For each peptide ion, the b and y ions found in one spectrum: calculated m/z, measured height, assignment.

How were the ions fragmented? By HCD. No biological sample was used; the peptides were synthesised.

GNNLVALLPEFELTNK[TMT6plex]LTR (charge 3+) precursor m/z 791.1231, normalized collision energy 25
172.072	5 "b2"
175.119	1 "y1"
286.115	15 "b3"
399.199	18 "b4"
498.267	10 "b5"
569.304	3 "b6"
682.388	3 "b7"
788.948	57 "y11++"
795.472	4 "b8"
845.490	29 "y12++"
902.033	27 "y13++"
937.551	100 "y14++"
987.085	73 "y15++"
1043.627	8 "y16++"
1100.649	2 "y17++"

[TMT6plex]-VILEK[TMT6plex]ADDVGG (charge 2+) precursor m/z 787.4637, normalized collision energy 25
329.239	16 "b1"
442.323	9 "b2"
521.357	8 "b5++"
555.407	5 "b3"
556.876	5 "b6++"
614.389	58 "b7++"
671.903	100 "b8++"
684.449	6 "b4"
721.437	45 "b9++"
749.948	15 "b10++"
890.478	3 "y7"
1019.521	2 "y8"
1132.605	4 "y9"
1245.689	6 "y10"

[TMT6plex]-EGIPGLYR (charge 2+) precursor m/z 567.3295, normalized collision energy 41
175.119	76 "y1"
338.182	10 "y2"
359.213	23 "b1"
416.234	71 "b2"
451.266	3 "y3"
508.288	4 "y4"
529.318	100 "b3"
605.341	44 "y5"
626.371	5 "b4"
683.393	74 "b5"
718.425	4 "y6"
775.446	40 "y7"
796.477	18 "b6"

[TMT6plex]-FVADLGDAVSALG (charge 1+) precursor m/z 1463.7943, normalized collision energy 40
377.239	100 "b1"
476.307	47 "b2"
547.344	20 "b3"
662.371	88 "b4"
775.455	7 "b5"
832.477	5 "b6"
947.504	33 "b7"
1018.541	5 "b8"
1117.609	1 "b9"

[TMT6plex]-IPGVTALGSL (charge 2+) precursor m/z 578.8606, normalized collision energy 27
132.102	12 "y1"
219.134	32 "y2"
276.155	14 "y3"
343.254	19 "b1"
389.239	10 "y4"
460.277	5 "y5"
596.397	17 "b4"
697.445	25 "b5"
768.482	100 "b6"
814.467	5 "y9"
881.566	42 "b7"
938.587	28 "b8"
1025.619	4 "b9"

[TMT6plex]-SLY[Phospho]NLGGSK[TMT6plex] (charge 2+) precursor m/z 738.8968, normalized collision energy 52
317.202	100 "b1"
376.276	16 "y1"
430.286	32 "b2"
463.308	7 "y2"
520.329	6 "y3"
577.351	13 "y4"
673.316	6 "b3"
690.435	3 "y5"
787.359	6 "b4"
804.478	2 "y6"

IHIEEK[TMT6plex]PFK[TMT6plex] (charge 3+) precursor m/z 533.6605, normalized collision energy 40
251.150	100 "b2"
364.234	14 "b3"
376.276	37 "y1"
489.331	28 "y4++"
493.277	3 "b4"
523.344	9 "y2"
553.852	24 "y5++"
612.353	2 "b8++"
618.374	70 "y6++"
620.397	76 "y3"
674.916	74 "y7++"
743.445	3 "y8++"

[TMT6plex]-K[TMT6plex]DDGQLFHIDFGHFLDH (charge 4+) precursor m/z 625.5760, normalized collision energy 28
156.077	99 "y1"
271.104	22 "y2"
334.661	4 "y5++"
351.731	21 "b2++"
384.188	7 "y3"
409.245	24 "b3++"
436.706	11 "y7++"
467.263	75 "b8+++"
501.785	13 "b5++"
504.957	21 "b9+++"
531.256	11 "y4"
543.300	50 "b10+++"
550.762	12 "y9++"
558.327	33 "b6++"
592.322	7 "b11+++"
619.291	14 "y10++"
631.861	75 "b7++"
657.016	37 "b13+++"
700.390	28 "b8++"
706.039	22 "b14+++"
725.337	12 "y6"
743.733	16 "b15+++"
782.076	100 "b16+++"
814.446	13 "b10++"
841.907	5 "y14++"
872.405	13 "y7"
899.421	4 "y15++"
916.491	7 "b12++"
987.432	29 "y8"
1100.516	13 "y9"
1237.575	3 "y10"

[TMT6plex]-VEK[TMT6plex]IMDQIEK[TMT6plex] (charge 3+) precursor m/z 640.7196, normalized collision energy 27
329.239	4 "b1"
376.276	7 "y1"
408.273	5 "b3++"
458.281	3 "b2"
464.815	9 "b4++"
505.318	11 "y2"
530.335	13 "b5++"
587.849	100 "b6++"
618.402	5 "y3"
651.878	11 "b7++"
708.420	10 "b8++"
731.939	2 "y8++"
746.461	20 "y4"
772.942	5 "b9++"
796.460	4 "y9++"
861.488	3 "y5"
992.528	2 "y6"